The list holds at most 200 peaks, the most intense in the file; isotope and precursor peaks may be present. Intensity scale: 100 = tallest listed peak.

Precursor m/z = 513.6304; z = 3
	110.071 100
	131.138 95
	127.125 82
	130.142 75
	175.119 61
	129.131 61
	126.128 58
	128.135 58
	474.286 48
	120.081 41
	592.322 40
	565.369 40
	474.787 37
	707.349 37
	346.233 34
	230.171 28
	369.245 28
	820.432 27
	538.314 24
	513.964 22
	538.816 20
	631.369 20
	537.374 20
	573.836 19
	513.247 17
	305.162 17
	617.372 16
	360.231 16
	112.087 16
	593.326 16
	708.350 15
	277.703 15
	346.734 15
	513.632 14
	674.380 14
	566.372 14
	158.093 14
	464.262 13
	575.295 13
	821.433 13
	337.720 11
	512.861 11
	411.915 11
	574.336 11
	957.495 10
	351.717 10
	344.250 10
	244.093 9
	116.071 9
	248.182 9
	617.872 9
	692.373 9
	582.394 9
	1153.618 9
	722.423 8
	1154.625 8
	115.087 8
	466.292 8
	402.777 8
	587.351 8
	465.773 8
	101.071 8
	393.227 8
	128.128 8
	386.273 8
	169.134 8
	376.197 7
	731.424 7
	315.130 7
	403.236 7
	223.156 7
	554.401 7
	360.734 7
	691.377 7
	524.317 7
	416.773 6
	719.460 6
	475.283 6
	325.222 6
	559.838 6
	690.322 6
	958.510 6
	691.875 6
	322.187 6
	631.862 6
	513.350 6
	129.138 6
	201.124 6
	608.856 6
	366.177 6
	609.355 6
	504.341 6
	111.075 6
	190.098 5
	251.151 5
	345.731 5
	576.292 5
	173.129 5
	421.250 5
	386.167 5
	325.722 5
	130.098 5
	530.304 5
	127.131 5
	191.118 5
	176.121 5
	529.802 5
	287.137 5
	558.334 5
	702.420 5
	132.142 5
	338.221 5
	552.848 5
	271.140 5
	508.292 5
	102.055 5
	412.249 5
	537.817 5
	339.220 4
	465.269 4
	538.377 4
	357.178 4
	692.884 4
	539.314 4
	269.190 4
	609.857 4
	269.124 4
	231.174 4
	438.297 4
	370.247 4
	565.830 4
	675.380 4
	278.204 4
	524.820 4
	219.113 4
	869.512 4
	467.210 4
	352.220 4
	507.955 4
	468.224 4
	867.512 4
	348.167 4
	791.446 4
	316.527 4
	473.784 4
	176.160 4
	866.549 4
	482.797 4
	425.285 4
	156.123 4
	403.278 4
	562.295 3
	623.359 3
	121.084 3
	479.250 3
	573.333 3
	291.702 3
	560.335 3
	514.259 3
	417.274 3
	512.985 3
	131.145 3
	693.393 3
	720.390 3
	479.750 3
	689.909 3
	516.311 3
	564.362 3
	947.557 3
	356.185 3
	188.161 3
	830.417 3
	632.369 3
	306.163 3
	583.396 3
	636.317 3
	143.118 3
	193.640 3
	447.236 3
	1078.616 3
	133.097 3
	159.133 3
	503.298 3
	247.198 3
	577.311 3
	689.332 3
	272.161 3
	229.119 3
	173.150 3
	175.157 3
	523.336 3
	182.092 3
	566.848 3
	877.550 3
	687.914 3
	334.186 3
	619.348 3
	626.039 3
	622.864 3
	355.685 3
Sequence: (+229.16)-RPVHLDQAAFR - 99%
Modifications: a TMT 6/10/11-plex tag on the N-terminus | Formula: C66[13C]4H112N21[15N]O17 | Calculated monoisotopic mass: 1537.8680 Da | Bond coverage: 9 of 10 | Source protein: 5'-3' exoribonuclease 2 (Xrn2, Q9DBR1) | Protein positions: 806-816 | Observed mass: 1537.869 Da | Stretches of unproven order: P2-V3
Annotated peaks: 110.071 [immonium H], 131.138 [reporter], 127.125 [reporter], 130.142 [reporter], 175.119 [y1], 129.131 [reporter], 126.128 [reporter], 128.135 [reporter], 474.286 [b6^2], 120.081 [immonium F], 592.322 [y5], 565.369 [b3-NH3], 474.787 [b6^2+i], 707.349 [y6], 230.171 [intact tag], 820.432 [y7], 538.314 [b7^2], 513.964 [p^3+i], 538.816 [b7^2+i], 573.836 [b8^2], 305.162 [y2-NH3], 360.231 [b4^2], 112.087 [immonium R-NH3], 593.326 [y5+i], 708.350 [y6+i], 513.632 [p^3], 674.380 [b10-NH3^2], 566.372 [b3-NH3+i], 158.093 [y1-NH3], 464.262 [y4], 575.295 [y5-NH3], 821.433 [y7+i], 574.336 [b8^2+i], 957.495 [y8], 351.717 [b4-NH3^2], 244.093 [int DQ], 582.394 [b3], 1153.618 [y10], 1154.625 [y10+i], 465.773 [b6-NH3^2], 101.071 [immonium Q], 393.227 [y3], 128.128 [reporter], 386.273 [b1], 376.197 [y3-NH3], 315.130 [int DQA], 223.156 [int HL-CO], 554.401 [a3], 360.734 [b4^2+i], 416.773 [b5^2], 719.460 [b4], 690.322 [y6-NH3], 322.187 [y2], 129.138 [reporter], 201.124 [int LD-CO], 366.177 [int HLD], 111.075 [immonium H+i], 251.151 [int HL], 386.167 [int DQAA], 530.304 [b7-NH3^2+i], 127.131 [reporter], 191.118 [int AF-CO], 176.121 [y1+i], 529.802 [b7-NH3^2], 702.420 [b4-NH3], 132.142 [reporter+i], 271.140 [int QAA], 508.292 [p-NH3^3+i], 465.269 [y4+i], 357.178 [int LDQ], 539.314 [b7^2+2i], 231.174 [intact tag+i], 219.113 [int AF], 352.220 [b4-NH3^2+i], 507.955 [p-NH3^3], 121.084 [immonium F+i], 479.250 [y8^2], 291.702 [b3^2], 417.274 [b5^2+i], 131.145 [reporter], 479.750 [y8^2+i], 947.557 [b6], 306.163 [y2-NH3+i], 583.396 [b3+i], 193.640 [b1^2], 447.236 [y4-NH3], 577.311 [y10^2], 689.332 [y6-H2O], 229.119 [int LD], 334.186 [int PVH]

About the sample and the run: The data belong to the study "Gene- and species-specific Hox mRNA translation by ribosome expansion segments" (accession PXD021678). The specimen is from Mus musculus. Proteolytic enzyme: trypsin. Acquisition: HCD on LTQ Orbitrap Elite.